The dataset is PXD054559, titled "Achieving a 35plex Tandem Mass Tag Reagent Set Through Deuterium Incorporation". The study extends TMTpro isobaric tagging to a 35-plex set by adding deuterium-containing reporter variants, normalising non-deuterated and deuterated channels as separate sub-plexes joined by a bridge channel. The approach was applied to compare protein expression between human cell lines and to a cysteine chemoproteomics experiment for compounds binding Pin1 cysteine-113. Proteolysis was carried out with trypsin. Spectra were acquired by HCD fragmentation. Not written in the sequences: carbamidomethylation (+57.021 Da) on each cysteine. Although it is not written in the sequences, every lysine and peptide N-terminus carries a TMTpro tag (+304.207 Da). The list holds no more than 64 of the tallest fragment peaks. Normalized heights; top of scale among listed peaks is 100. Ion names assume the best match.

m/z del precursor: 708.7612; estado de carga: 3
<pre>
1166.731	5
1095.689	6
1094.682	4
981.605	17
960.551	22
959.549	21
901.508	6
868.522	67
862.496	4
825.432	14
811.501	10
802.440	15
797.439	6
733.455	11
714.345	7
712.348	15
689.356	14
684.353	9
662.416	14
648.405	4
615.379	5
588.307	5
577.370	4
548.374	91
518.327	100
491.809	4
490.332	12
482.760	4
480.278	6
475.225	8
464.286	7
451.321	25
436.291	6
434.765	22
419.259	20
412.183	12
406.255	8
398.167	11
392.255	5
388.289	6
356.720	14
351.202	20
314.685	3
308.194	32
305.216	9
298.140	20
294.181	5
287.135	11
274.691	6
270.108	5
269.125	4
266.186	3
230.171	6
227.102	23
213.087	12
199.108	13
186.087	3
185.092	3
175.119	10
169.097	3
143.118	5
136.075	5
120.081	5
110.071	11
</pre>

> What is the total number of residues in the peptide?
The peptide has 15 residues.

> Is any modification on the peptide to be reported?
Modifications to report: none.

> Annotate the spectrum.
451.321: y1 +K
548.374: y2 +P
274.691: y2++
662.416: y3 +N
733.455: y4 +A
862.496: y5 +E
959.549: y6 +P
480.278: y6++
419.259: b1 +N
518.327: b2 +V
615.379: b3 +P
811.501: b5 +PV
868.522: b6 +G
981.605: b7 +I
1094.682: b8 +L
490.332: a2
169.097: int AP
186.087: int AN
199.108: int PE-CO
227.102: int PE
294.181: int VPP
298.140: int APE
351.202: int PPVG
412.183: int PEAN
464.286: int PPVGI
577.370: int PPVGIL
305.216: intact tag
960.551: y6 isotope

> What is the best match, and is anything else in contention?
NVPPVGILAPEANPK (99%)

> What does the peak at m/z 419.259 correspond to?
The peak at m/z 419.259 is assigned to b1, which represents the first residue (N), charge 1+.

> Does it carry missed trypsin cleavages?
No.

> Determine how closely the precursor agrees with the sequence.
The calculated m/z comes out at 708.7606, for an error of +0.8 ppm.

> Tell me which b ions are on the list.
b1, b2, b3, b5, b6, b7 and b8.